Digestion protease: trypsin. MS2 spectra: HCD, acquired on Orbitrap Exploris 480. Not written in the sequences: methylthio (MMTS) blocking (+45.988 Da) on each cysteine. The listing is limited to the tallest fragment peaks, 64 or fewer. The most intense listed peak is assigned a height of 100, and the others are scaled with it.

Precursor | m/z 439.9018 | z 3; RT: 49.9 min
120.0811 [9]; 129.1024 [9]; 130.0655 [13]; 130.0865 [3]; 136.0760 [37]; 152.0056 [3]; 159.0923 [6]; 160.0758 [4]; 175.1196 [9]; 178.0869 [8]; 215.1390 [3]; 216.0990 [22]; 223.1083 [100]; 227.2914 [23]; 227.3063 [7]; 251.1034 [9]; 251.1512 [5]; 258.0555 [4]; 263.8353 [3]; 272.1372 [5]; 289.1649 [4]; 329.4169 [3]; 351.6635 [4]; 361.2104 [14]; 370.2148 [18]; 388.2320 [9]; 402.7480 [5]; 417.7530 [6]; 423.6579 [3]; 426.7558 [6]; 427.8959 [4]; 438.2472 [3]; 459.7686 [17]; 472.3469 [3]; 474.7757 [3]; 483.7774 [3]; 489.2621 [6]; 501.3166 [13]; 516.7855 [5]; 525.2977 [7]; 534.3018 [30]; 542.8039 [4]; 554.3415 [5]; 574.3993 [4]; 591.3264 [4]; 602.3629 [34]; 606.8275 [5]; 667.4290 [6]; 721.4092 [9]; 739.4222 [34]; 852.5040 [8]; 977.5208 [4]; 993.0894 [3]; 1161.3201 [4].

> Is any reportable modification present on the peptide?
The answer is no.

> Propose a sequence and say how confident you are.
- SYTNLHTLVNR (99%)

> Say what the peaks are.
immonium Y 136.08 | y(1) 175.12 | TL internal 215.14 | TN internal 216.10 | a(2) 223.11 | b(2) 251.10 | LH internal 251.15 | y(2)-NH3 272.14 | y(2) 289.16 | y(6)-H2O^2+ 361.21 | y(6)^2+ 370.21 | y(3) 388.23 | y(7)-H2O^2+ 417.75 | y(7)^2+ 426.76 | y(8)-H2O^2+ 474.78 | y(8)^2+ 483.78 | y(4) 501.32 | y(9)-H2O^2+ 525.30 | y(9)^2+ 534.30 | y(5) 602.36 | y(10)-H2O^2+ 606.83 | y(6)-H2O 721.41 | y(6) 739.42 | y(7) 852.50

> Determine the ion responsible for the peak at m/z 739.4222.
That peak, m/z 739.4222, is y(6): the last 6 residues (HTLVNR), charge 1+.

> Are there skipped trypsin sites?
It has none.

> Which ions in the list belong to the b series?
b2.